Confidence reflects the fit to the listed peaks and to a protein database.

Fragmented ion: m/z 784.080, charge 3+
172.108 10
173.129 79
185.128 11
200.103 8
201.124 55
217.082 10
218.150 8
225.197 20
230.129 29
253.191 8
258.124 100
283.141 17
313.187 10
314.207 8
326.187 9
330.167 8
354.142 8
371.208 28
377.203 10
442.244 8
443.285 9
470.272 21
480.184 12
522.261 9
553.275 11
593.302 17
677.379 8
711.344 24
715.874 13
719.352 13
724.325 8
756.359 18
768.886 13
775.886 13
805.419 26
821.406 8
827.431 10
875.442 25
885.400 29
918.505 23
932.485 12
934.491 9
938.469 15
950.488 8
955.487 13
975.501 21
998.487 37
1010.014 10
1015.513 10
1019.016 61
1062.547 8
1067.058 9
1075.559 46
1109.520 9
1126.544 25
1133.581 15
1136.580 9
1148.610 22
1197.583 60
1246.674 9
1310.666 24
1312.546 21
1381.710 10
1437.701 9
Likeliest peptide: SIISSLNVVGDHLATHTLDTEK, probability 90%
Modified residues: none | Formula: C101H168N28O36 | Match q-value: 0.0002 | Measured neutral mass: 2349.218 Da
Fragment assignments:
- a2+, 173.129
- y19++, 1019.016
- b2+, 201.124
- y20++, 1075.559
- y9-NH3+, 998.487
- y16++, 875.442
- y18++, 975.501
- y14++, 768.886
- y13++, 719.352
- y19-H2O++, 1010.014
- y9+, 1015.513
- y3+, 377.203
- internal NVV, 313.187
- y13+, 1437.701
- internal TLD, 330.167
- b3+, 314.207
Probably mixed in: WAIAQIEYADM[Oxidation]LK, charge 2, m/z 784.39; its peaks: b2+ 258.124, b3+ 371.208, b4+ 442.244, y4+ 522.261, y6+ 756.359, y7+ 885.400, y9+ 1126.544, y10+ 1197.583, y11+ 1310.666, y12+ 1381.710

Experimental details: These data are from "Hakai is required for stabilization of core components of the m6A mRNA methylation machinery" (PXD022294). Species: Drosophila melanogaster. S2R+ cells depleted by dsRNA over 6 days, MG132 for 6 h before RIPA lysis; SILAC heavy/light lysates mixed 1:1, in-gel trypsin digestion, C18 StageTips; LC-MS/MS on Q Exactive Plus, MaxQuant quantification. The sample: strain: S2R+; material: cells; genotype: control knockdown (lacZ dsRNA). Digest: trypsin. Acquired on Q Exactive Plus with HCD.